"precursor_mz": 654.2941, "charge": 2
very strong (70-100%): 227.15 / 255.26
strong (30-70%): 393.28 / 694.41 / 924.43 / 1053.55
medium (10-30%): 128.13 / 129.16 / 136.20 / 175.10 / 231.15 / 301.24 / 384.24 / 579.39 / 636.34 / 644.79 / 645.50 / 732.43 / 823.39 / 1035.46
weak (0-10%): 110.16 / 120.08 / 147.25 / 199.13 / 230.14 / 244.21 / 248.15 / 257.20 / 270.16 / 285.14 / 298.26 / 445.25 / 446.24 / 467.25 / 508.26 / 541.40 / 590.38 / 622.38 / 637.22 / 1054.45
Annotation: y1 +R 175.10 | y3 +AF 393.28 | y4 +D 508.26 | y5 +A 579.39 | y6 +D 694.41 | y7 +E 823.39 | y8 +T 924.43 | y9 +E 1053.55 | b2 +(+26)-VE 255.26 | b3 +E 384.24 | y9-H2O 1035.46 | b4-H2O 467.25 | a2 227.15 | p-H2O++ 645.50 | F immonium 120.08 | y9 M+1 1054.45
Best match: (+26)-VEETEDADAFR, 0.80

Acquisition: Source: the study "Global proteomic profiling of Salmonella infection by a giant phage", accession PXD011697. Taxon: Salmonella phage SPN3US. Sample conditions: material: cells; medium: M9CA medium with glucose. The protease used was trypsin. The mass spectrometer used for acquisition was Orbitrap Fusion Lumos. Fragments were measured at unit resolution, so match them within 0.5 m/z.